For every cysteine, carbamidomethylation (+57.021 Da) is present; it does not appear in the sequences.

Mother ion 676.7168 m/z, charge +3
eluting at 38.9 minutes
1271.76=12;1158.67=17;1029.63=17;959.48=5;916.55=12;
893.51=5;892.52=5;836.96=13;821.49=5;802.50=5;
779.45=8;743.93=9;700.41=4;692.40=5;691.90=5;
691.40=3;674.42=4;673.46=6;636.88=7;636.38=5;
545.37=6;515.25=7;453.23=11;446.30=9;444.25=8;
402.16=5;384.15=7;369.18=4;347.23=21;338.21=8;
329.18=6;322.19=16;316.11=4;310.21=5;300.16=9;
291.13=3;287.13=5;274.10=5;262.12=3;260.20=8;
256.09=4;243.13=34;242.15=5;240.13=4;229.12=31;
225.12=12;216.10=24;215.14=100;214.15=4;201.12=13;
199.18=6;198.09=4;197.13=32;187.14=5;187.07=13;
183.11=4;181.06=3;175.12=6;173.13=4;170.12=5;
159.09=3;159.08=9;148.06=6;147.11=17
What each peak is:
147.11	y1 +K
260.20	y2 +I
347.23	y3 +S
446.30	y4 +V
545.37	y5 +V
673.46	y6 +K
802.50	y7 +E
916.55	y8 +N
1029.63	y9 +L
1158.67	y10 +E
1271.76	y11 +L
636.38	y11^2+
700.41	y12^2+ +Q
743.93	y13^2+ +S
779.45	y14^2+ +A
836.96	y15^2+ +D
893.51	y16^2+ +I
243.13	b2 +EI
691.40	y12-18^2+
691.90	y12-17^2+
225.12	b2-18
338.21	b3-18
453.23	b4-18
215.14	a2
159.08	int(AS)
173.13	int(SI-28)
183.11	int(SI-18)
187.07	int(DA)
198.09	int(SQ-18)
201.12	int(SI)
214.15	int(QL-28)
216.10	int(SQ)
229.12	int(ID)
242.15	int(QL)
256.09	int(DAS-18)
274.10	int(DAS)
287.13	int(ASQ)
300.16	int(IDA)
329.18	int(SQL)
402.16	int(DASQ)
636.88	y11^2+ M+1
692.40	y12-17^2+ M+1
Ranked matches:
1. EIIDASQLELNEKVVSIK (0.99)
Formula: C89H154N22O31; Theoretical neutral mass: 2027.1150 Da; Error: +6.7 ppm; Share of listed intensity explained: 77%; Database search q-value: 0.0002; Protein: Small ribosomal subunit protein uS5 (rpsE, C7GCY7); Species: Roseburia intestinalis; Neutral mass: 2027.129 Da

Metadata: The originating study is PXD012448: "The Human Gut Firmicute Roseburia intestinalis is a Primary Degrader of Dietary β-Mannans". Source species: Roseburia intestinalis L1-82. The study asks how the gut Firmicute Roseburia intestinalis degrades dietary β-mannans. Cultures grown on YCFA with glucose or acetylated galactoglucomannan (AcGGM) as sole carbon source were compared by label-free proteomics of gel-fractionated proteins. Sample details: strain: L1-82; genome: PRJNA30005; medium: YCFA with 0.5% acetylated galactoglucomannan; time: mid-exponential phase. The peptides result from digestion with trypsin. The instrument was Q Exactive, and the fragmentation method was HCD.